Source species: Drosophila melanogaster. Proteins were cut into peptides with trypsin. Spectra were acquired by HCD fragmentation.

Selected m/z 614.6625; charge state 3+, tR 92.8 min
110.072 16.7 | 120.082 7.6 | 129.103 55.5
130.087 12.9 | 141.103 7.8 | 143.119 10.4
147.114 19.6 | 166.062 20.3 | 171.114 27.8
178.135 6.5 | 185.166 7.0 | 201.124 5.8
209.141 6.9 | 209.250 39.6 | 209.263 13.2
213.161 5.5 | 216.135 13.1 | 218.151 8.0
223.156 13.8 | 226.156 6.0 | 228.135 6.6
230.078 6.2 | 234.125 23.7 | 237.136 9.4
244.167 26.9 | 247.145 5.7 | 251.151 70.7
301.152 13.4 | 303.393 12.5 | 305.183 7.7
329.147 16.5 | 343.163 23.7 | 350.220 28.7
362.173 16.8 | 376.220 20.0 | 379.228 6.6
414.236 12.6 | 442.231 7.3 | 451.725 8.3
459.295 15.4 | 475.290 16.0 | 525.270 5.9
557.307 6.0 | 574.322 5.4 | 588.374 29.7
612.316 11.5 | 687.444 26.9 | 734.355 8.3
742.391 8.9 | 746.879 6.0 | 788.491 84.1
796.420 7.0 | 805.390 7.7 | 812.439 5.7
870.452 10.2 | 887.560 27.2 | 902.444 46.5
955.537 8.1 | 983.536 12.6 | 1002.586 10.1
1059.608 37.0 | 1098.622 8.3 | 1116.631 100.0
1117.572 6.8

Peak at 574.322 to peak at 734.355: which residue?
With a residue mass of 160.031, cysteine (C) with carbamidomethylation matches the gap of 160.033.

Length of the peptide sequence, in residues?
17 amino acid residues.

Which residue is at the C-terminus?
Lysine, i.e. K.

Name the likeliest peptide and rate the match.
LHVFDISKPAC(cam)DGLAAK
Confidence: 99%
Not ruled out: n/a

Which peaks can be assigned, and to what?
110.072	immonium H
120.082	immonium F
129.103	y1-H2O+
130.087	y1-NH3+
147.114	y1+
201.124	y2-NH3+
218.151	y2+
223.156	a2+
251.151	b2+
350.220	b3+
362.173	internal VFD
451.725	y9++
459.295	y5+
574.322	y6+
612.316	b5+
734.355	y7+
746.879	y14++
796.420	y15++
805.390	y8+
812.439	b7+
902.444	y9+
1117.572	y11+
Likely also present: IGGDVTVLVAGTK, charge 2, m/z 615.36; its peaks: b2+ 171.114, b3+ 228.135, y3+ 305.183, b4+ 343.163, y4+ 376.220, b5+ 442.231, y5+ 475.290, y6+ 588.374, y7+ 687.444, y8+ 788.491, y9+ 887.560, y10+ 1002.586, y11+ 1059.608, y12+ 1116.631